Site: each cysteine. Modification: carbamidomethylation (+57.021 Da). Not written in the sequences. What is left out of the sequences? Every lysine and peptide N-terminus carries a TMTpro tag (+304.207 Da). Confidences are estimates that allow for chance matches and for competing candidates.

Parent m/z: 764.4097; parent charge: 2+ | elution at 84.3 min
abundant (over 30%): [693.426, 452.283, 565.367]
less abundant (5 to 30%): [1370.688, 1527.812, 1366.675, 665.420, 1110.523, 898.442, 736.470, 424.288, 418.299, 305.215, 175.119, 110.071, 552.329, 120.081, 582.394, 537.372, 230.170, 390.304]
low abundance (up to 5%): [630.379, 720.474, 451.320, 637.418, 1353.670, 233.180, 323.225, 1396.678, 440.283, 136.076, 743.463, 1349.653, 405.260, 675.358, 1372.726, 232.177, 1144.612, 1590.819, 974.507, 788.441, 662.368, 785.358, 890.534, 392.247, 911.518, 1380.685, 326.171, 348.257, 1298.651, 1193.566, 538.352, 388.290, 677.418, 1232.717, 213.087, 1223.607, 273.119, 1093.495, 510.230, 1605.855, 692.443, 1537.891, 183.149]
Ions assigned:
m/z 175.119: y_1
m/z 510.230: y_4
m/z 785.358: y_6
m/z 898.442: y_7
m/z 1110.523: y_9
m/z 418.299: b_1
m/z 630.379: b_3
m/z 743.463: b_4
m/z 890.534: b_5
m/z 273.119: y_2-17
m/z 1093.495: y_9-17
m/z 390.304: a_1
m/z 1527.812: parent
m/z 120.081: immonium F
m/z 136.076: immonium Y
m/z 305.215: whole tag
Best hit: LPDIFQGYDR
Match probability: 99%
Monoisotopic mass: 1526.8054 Da | Error: -0.4 ppm | Matched intensity: 25% | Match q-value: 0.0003 | Stretches of unproven order: P2-D3, G7-D9

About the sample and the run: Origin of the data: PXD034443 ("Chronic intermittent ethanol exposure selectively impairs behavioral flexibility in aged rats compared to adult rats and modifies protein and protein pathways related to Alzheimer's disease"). Species sampled: Rattus norvegicus. Conditions of this sample: material: hippocampus; time: aged (70 weeks old at start); tmt mix: ethanol gavage and water gavage rats; fraction: 8. Cleavage enzyme: trypsin. The experiment used Q Exactive HF as its mass spectrometer.